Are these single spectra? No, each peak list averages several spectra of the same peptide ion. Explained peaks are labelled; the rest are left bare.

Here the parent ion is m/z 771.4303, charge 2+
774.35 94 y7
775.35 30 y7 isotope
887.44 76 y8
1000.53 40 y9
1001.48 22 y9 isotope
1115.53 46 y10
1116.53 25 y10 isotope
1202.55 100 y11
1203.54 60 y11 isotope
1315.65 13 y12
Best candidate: (+42.01)-ALLSDLINLDLSGR (90%)
Formula: C67H116N18O23 | Explained intensity: 100% | Bond coverage: 6 of 13 | Protein's organism: Zea mays | Order taken from the database: A1-L2, N8-R14

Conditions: Taxonomy: Zea mays. Fragmentation technique: HCD. MS2 resolution: low (0.5 m/z tolerance).